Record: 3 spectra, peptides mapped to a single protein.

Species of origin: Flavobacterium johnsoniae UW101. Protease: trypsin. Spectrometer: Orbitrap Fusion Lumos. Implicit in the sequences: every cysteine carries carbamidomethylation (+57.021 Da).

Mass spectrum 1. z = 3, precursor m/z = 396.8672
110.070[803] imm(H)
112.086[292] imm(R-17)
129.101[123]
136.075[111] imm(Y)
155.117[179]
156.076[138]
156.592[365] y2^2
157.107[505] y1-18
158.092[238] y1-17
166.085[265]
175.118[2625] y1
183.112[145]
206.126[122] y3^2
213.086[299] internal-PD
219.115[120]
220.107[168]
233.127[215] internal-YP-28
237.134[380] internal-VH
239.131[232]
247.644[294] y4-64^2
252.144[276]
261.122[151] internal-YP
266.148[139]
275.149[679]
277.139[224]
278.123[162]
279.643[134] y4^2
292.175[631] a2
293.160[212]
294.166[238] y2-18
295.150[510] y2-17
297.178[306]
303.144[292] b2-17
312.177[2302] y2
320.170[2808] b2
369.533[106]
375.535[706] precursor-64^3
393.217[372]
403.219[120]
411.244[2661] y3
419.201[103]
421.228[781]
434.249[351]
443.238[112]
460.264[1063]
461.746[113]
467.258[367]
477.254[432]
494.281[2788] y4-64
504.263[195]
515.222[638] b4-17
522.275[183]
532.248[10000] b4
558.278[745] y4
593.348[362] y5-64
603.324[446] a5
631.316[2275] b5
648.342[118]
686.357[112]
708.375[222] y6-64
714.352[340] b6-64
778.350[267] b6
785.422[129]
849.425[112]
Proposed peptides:
#1 RYPDVM(ox)VHR - 99%

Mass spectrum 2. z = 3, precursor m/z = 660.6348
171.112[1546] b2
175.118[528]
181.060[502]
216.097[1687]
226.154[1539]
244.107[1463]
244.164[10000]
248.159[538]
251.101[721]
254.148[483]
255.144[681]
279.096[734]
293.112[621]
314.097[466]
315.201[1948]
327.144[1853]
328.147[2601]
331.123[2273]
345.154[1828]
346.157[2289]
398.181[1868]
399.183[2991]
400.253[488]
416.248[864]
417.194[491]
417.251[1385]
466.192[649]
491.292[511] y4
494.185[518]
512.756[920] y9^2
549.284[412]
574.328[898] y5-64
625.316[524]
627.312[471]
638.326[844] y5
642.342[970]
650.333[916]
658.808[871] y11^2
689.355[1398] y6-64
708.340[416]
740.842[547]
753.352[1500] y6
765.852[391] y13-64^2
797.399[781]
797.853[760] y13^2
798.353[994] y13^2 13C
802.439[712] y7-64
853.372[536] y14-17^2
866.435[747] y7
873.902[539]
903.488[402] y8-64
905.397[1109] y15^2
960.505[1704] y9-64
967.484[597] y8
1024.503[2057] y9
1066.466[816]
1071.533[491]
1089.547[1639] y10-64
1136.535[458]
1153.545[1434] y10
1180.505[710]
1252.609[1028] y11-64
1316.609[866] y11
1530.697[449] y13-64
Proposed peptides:
#1 AVSQDYYEGTIDM(ox)TSRK - 99%

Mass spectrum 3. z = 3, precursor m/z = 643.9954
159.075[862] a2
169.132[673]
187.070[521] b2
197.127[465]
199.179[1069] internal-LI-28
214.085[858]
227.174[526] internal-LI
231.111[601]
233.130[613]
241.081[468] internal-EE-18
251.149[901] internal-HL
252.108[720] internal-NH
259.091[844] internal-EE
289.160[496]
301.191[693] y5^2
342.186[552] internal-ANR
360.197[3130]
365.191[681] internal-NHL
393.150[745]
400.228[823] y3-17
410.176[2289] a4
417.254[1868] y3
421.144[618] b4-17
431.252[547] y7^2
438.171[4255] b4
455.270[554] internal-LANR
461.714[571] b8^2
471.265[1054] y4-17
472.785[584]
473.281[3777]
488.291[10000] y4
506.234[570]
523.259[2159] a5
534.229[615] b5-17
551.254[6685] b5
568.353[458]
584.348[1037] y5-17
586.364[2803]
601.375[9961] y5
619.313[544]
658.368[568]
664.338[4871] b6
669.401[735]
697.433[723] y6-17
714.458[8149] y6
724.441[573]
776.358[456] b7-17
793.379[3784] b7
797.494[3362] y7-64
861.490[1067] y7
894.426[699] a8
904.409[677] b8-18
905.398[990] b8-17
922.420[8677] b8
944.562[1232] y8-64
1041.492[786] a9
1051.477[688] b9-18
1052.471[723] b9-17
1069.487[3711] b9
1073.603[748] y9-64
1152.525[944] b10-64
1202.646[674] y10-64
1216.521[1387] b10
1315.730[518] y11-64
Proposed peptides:
#1 DANHLIEEFM(ox)LLANRK - 99%

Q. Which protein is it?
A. Ribonuclease R (rnr, A5FL71).

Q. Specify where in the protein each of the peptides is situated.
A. AVSQDYYEGTIDMTSRK (76-92), DANHLIEEFMLLANRK (462-477), RYPDVMVHR (581-589).

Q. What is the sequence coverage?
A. 42 of 726 residues; coverage 6%.